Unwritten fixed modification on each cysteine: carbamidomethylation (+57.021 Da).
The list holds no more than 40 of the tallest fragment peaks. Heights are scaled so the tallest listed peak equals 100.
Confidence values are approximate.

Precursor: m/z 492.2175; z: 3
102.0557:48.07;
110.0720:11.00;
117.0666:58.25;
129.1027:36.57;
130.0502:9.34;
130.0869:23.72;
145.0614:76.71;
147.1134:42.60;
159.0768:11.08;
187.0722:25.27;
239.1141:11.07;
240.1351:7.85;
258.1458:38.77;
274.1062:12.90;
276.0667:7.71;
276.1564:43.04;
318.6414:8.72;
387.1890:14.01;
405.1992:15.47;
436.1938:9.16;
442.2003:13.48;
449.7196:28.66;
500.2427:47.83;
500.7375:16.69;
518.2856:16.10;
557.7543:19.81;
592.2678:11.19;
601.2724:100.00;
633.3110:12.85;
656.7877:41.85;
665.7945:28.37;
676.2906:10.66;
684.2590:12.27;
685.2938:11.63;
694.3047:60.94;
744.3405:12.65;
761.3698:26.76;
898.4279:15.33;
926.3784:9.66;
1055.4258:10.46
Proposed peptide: SGESN[Deamidated]THQDIEEK
Confidence in the match: 99%
Alternatives: nothing close
Modifications: deamidation on N5; Calculated monoisotopic mass: 1473.6219 Da; Mass error: +5.9 ppm; Share of listed intensity explained: 89%; Cleavages seen: 12 of 12; Source protein: ATP-dependent clpX-like chaperone, mitochondrial (CLPX, O76031); Protein's organism: Homo sapiens; Neutral mass: 1473.631 Da
Labelled peaks: 102.0557: imm E; 110.0720: imm H; 117.0666: a2; 129.1027: y1-18; 130.0869: y1-17; 145.0614: b2; 147.1134: y1; 159.0768: internal GE-28; 187.0722: internal GE; 239.1141: internal TH; 258.1458: y2-18; 274.1062: b3; 276.1564: y2; 387.1890: y3-18; 405.1992: y3; 449.7196: y7^2; 500.2427: y8^2; 518.2856: y4; 557.7543: y9^2; 592.2678: y10-18^2; 601.2724: y10^2; 633.3110: y5; 656.7877: y11-18^2; 665.7945: y11^2; 685.2938: y12-18^2; 694.3047: y12^2; 744.3405: y6-17; 761.3698: y6; 898.4279: y7

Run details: Taxon: Homo sapiens. Experimental condition: material: colorectal tissue, microdissected cells (FFPE); clinical group: adenoma. The peptides result from digestion with trypsin. How were the ions fragmented? By HCD.